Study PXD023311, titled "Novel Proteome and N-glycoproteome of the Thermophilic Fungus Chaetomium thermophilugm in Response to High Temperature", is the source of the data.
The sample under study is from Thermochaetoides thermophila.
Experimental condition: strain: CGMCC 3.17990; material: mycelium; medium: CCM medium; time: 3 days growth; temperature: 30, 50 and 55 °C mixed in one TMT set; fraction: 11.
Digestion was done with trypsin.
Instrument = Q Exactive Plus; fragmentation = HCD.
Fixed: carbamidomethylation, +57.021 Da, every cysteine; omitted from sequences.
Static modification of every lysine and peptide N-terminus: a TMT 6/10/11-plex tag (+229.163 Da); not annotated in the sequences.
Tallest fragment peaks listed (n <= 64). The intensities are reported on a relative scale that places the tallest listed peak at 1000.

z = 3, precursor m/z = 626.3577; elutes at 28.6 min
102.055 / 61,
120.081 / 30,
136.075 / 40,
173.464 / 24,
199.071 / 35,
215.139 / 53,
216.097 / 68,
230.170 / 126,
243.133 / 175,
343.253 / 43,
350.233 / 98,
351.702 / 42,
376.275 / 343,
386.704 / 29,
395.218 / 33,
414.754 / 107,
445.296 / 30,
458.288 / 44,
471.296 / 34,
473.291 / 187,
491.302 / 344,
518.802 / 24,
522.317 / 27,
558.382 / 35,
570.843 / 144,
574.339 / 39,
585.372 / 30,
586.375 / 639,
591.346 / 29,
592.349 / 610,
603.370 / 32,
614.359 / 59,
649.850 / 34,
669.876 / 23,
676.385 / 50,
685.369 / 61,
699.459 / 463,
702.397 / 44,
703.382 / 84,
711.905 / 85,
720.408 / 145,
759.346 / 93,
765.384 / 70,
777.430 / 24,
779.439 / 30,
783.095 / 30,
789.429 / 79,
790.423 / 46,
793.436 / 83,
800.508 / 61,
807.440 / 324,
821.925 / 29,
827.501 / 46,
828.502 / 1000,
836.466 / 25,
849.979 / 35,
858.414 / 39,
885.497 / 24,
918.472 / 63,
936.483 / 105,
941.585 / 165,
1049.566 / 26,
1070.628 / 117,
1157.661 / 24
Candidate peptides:
1) GSVILELESQTDK - confident, 99%
Modifications: only the fixed ones
Formula: C76[13C]8H143N17[15N]2O28
Calculated monoisotopic mass: 1876.0559 Da
Share of listed intensity explained: 77%
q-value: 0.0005
From protein: Peptidase M1 leukotriene A4 hydrolase/aminopeptidase C-terminal domain-containing protein (CTHT_0062520, G0SE57)
Protein positions: 36-48
Taxon: Chaetomium thermophilum
Precursor neutral mass: 1876.051 Da
Fragment assignments:
102.055,Imm-E
215.139,internal LE-CO
216.097,internal SQ
230.170,cleaved tag
243.133,internal LE
351.702,y4-H2O^2
376.275,y1
395.218,y5-H2O^2
445.296,a3
473.291,b3
491.302,y2
558.382,a4
574.339,y3-H2O
586.375,b4
592.349,y3
699.459,b5
702.397,y4-H2O
703.382,y4-NH3
720.408,y4
789.429,y5-H2O
800.508,a6
807.440,y5
828.502,b6
918.472,y6-H2O
936.483,y6
941.585,b7
1049.566,y7
1070.628,b8
1157.661,b9